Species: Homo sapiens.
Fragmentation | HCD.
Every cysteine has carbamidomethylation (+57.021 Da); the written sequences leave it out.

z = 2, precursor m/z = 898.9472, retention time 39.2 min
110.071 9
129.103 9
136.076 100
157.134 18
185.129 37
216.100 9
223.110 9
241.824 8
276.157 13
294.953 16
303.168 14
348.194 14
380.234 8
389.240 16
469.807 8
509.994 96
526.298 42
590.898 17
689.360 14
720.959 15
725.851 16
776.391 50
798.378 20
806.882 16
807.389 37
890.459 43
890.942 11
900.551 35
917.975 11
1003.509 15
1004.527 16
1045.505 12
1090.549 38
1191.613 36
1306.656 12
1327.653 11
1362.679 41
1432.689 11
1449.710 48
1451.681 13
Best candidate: IAYSGNTSNLSYHLEK [near certain, 99%]
Modified residues: none | Calculated monoisotopic mass: 1795.8741 Da | Mass error: +3.2 ppm | Protein's organism: Homo sapiens | Precursor neutral mass: 1795.880 Da | Order not shown by the fragments: I1-A2, G5-N6, N9-L10, E15-K16
Peak labels: 136.076 [imm(Y)], 776.391 [y6], 1449.710 [y13], 526.298 [y4], 1362.679 [y12], 1090.549 [y9], 185.129 [b2], 1191.613 [y10], 798.378 [y14-NH3++], 157.134 [a2], 806.882 [y14++], 389.240 [y3], 1003.509 [y8], 348.194 [b3], 689.360 [y5], 276.157 [y2], 1432.689 [y13-NH3], 216.100 [internal NT], 129.103 [y1-H2O], 110.071 [imm(H)]